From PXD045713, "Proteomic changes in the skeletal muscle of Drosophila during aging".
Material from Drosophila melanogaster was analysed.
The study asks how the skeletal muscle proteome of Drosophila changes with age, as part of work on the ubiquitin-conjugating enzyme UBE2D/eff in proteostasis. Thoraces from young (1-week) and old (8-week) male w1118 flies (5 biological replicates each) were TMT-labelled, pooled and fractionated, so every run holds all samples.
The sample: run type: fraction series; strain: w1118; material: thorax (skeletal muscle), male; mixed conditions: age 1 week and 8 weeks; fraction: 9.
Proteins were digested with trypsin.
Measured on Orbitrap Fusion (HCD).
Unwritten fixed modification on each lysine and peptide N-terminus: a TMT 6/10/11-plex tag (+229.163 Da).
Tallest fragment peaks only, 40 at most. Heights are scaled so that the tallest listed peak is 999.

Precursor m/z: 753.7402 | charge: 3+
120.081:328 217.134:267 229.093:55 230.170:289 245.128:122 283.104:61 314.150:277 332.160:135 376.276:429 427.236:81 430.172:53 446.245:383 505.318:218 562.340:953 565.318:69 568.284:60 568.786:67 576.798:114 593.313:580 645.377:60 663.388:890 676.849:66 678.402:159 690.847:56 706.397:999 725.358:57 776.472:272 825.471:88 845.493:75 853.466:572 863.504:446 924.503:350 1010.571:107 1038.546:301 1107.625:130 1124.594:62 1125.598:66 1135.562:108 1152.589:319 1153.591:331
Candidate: TDFIFANNPFSLTGEK
Probability correct: 99%
Elemental formula: C99[13C]8H161N21[15N]2O30
Explained intensity: 94%
Backbone bonds with an ion: 14 of 15
Taxon: Drosophila melanogaster
Ion assignments: y1+ 376.276, y2+ 505.318, y3+ 562.340, y4+ 663.388, y5+ 776.472, y6+ 863.504, y7+ 1010.571, y8+ 1107.625, b2+ 446.245, b3+ 593.313, b4+ 706.397, b5+ 853.466, b6+ 924.503, b7+ 1038.546, b8+ 1152.589, y4-H2O+ 645.377, y6-H2O+ 845.493, b8-NH3+ 1135.562, a3+ 565.318, a4+ 678.402, a5+ 825.471, a8+ 1124.594, int(PF-CO) 217.134, int(NN) 229.093, int(PF) 245.128, int(PFS-H2O) 314.150, int(PFS) 332.160, immonium F 120.081, cleaved tag 230.170, a8+ isotope 1125.598, b8+ isotope 1153.591